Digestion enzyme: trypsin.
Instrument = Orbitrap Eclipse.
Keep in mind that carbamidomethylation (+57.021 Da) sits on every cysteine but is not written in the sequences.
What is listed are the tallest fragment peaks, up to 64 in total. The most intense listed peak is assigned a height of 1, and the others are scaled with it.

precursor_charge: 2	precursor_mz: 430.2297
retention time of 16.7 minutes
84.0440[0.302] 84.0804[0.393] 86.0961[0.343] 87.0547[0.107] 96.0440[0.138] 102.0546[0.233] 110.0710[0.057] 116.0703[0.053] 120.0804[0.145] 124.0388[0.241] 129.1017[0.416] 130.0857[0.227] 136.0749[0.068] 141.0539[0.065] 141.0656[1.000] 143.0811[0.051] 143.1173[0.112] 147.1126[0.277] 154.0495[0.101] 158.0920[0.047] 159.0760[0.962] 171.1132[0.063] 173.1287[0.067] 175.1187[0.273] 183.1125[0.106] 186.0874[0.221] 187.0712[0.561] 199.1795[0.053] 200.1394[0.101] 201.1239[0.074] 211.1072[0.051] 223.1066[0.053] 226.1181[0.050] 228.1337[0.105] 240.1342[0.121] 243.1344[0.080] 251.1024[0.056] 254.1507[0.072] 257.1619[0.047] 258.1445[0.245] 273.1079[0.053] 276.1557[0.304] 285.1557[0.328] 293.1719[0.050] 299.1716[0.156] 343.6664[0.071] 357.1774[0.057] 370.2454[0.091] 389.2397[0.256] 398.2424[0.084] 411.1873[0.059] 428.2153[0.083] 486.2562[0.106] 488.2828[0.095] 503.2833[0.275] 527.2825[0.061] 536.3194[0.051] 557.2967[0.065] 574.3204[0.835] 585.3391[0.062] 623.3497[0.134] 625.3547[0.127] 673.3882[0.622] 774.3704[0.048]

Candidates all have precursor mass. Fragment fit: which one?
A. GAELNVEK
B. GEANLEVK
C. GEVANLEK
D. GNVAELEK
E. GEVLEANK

Option C.

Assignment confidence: 99%
Peaks accounted for: 159.0760 (a2), 574.3204 (y5), 673.3882 (y6), 187.0712 (b2), 129.1017 (y1-H2O), 84.0804 (K-NH3 immonium), 86.0961 (L/I immonium), 285.1557 (int VAN), 276.1557 (y2), 84.0440 (E-H2O immonium), 147.1126 (y1), 503.2833 (y4), 389.2397 (y3), 258.1445 (a3), 102.0546 (E immonium), 130.0857 (y1-NH3), 186.0874 (int AN), 299.1716 (int ANL), 143.1173 (int VA-CO), 87.0547 (N immonium), 486.2562 (y4-NH3), 228.1337 (int NL), 200.1394 (int NL-CO), 398.2424 (int VANL), 428.2153 (int ANLE), 243.1344 (int LE), 557.2967 (y5-NH3), 171.1132 (int VA), 357.1774 (b4), 158.0920 (int AN-CO)